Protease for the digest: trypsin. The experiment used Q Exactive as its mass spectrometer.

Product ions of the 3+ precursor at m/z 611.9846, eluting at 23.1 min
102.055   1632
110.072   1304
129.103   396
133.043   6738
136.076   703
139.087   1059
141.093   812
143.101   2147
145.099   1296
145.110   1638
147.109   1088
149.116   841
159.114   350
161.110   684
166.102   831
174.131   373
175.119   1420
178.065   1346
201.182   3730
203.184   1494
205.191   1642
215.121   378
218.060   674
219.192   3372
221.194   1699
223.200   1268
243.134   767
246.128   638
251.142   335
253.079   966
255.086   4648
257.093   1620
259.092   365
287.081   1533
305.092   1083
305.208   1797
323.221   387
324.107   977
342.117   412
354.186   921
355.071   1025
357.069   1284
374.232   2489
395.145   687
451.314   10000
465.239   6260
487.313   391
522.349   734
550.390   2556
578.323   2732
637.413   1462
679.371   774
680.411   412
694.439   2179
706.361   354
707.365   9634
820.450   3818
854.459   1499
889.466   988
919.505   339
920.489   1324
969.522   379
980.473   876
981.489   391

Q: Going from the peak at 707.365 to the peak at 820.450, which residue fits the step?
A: Observed 113.085, residue mass 113.084, matched to leucine or isoleucine (L/I).

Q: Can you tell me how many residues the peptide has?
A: It has 10 residues.

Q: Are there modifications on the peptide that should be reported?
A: Yes, report an iTRAQ 8-plex tag on the N-terminus, carbamidomethylation on C1, carbamidomethylation on C5, carbamidomethylation on C6 and an iTRAQ 8-plex tag on K10.

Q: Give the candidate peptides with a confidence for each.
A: [+304.2054]-C[+57.0215]IELC[+57.0215]C[+57.0215]GSVK[+304.2054]
Certainty: 99%

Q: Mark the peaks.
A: imm. E = 102.06, imm. C(cam) = 133.04, cleaved tag = 305.21, y1 = 451.31, b1 = 465.24, y2 = 550.39, b2 = 578.32, y3 = 637.41, a3 = 679.37, y4 = 694.44, b3 = 707.37, b4 = 820.45, y5 = 854.46, b5 = 980.47

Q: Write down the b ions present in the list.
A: b1, b2, b3, b4 and b5.

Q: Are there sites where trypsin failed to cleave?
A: The peptide contains none.

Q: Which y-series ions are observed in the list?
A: y1, y2, y3, y4 and y5.